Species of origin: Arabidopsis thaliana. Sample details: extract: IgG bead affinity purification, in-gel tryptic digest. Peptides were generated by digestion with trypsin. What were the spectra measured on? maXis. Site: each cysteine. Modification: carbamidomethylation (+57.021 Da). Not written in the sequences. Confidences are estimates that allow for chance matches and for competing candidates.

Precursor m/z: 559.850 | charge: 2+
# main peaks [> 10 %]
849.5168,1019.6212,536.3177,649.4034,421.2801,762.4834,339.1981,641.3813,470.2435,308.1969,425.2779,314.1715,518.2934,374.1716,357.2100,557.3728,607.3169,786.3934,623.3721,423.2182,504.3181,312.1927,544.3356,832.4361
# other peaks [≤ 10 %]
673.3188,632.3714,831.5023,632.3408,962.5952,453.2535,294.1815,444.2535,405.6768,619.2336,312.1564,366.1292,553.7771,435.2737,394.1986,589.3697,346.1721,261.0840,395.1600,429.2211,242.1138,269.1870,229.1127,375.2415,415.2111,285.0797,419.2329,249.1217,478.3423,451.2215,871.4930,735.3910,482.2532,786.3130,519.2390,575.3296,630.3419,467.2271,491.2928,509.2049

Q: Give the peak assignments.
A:
- y(3), 435.2737
- y(4), 536.3177
- y(5), 649.4034
- y(6), 762.4834
- y(7), 849.5168
- y(8), 962.5952
- y(9), 1019.6212
- b(4), 357.2100
- b(8), 831.5023
- y(5)-NH3, 632.3714
- b(4)-H2O, 339.1981

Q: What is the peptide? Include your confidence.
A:
- VGISILTFLR - very high, 99%

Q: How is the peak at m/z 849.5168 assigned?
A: m/z 849.5168 is y(7): the last 7 residues (SILTFLR), charge 1+.